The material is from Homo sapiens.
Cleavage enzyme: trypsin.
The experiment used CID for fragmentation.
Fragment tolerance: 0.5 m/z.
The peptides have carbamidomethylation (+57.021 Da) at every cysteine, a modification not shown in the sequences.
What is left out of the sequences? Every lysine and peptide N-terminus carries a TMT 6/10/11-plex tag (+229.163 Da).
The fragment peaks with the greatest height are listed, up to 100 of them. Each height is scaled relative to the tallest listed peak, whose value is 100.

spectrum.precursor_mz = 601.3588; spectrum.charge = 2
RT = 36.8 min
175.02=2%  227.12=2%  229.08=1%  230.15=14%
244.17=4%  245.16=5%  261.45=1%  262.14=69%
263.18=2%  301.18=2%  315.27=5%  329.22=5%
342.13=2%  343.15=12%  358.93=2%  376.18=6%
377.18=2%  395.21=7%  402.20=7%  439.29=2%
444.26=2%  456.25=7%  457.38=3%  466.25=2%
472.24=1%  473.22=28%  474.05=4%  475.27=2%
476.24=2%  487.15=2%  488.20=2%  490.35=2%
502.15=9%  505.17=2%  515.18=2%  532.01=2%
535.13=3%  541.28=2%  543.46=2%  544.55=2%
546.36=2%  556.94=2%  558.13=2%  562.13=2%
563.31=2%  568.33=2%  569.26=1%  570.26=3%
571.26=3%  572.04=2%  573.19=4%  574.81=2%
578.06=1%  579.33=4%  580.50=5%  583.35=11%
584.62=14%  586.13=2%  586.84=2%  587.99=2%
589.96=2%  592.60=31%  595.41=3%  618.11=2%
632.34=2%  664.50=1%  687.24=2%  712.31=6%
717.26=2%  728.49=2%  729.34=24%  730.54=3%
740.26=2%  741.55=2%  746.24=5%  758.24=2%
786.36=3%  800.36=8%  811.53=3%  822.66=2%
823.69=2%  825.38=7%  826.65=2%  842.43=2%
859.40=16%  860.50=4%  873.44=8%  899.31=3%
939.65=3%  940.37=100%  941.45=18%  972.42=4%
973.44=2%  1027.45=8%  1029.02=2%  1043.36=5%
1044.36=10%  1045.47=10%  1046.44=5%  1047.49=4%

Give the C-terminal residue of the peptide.
Arginine (R).

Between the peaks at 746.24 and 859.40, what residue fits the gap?
The peaks are 113.16 apart, matching leucine or isoleucine (L/I) with residue mass 113.08.

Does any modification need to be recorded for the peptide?
No, none.

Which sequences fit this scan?
ILQQLDSR (99%)

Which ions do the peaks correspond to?
940.37 b6, 262.14 y2, 592.60 precursor-H2O 2+, 473.22 y4-NH3, 729.34 y6-NH3, 941.45 b6 isotope, 859.40 y7, 343.15 b1, 1027.45 b7, 456.25 b2, 825.38 b5, 712.31 b4, 746.24 y6, 474.05 y4-NH3 isotope, 860.50 y7 isotope, 457.38 b2 isotope, 175.02 y1, 618.11 y5

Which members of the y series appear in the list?
y1, y2, y5, y6 and y7.

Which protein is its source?
Metal cation symporter ZIP14 (SLC39A14, Q15043), residues 121 to 128.